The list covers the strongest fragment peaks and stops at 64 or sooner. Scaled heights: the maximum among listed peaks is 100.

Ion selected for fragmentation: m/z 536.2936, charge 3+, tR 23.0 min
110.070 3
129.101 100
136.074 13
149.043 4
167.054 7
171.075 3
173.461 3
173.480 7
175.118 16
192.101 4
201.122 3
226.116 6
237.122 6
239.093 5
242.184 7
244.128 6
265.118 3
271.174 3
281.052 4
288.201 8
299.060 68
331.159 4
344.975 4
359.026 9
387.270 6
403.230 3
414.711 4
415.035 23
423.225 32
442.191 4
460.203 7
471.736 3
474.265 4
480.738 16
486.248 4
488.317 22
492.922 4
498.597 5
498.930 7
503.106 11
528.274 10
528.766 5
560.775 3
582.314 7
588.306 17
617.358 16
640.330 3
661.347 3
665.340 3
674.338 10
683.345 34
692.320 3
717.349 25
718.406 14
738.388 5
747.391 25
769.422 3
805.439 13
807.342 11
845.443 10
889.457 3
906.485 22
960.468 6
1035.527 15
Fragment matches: 175.118 = y(1), 288.201 = y(2), 387.270 = y(3), 488.317 = y(4), 617.358 = y(5), 718.406 = y(6), 805.439 = y(7), 906.485 = y(8), 1035.527 = y(9), 582.314 = y(10)++, 683.345 = y(12)++, 747.391 = y(13)++, 498.597 = y(13)+++, 242.184 = b(2), 889.457 = b(8), 271.174 = y(2)-NH3, 674.338 = y(12)-H2O++, 738.388 = y(13)-H2O++, 331.159 = internal KSD, 460.203 = internal SDKE, 498.930 = y(13)+++ iso1
ID: IKSDKETSTETVIR
Confidence: 99%
Elemental formula: C67H119N19O26
Calculated monoisotopic mass: 1605.8574 Da
Error: +1.0 ppm
Share of listed intensity explained: 35%
Bonds covered: 12 of 13
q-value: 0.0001
Protein match: Integrin alpha-1 (ROHU_024312, A0A498MJY7)
Location: 863-876
Taxon: Labeo rohita
Observed mass: 1605.859 Da
Order not shown by the fragments: S3-D4
Probable second peptide in the scan: LDKENAIDR, charge 2, m/z 537.28; its peaks: 403.230 = y(3), 474.265 = y(4), 588.306 = y(5), 717.349 = y(6), 845.443 = y(7), 960.468 = y(8)

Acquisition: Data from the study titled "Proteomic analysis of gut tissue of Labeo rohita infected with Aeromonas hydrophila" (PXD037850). Taxon: Labeo rohita. The digesting enzyme was trypsin. MS/MS on Orbitrap Fusion, fragmentation by HCD.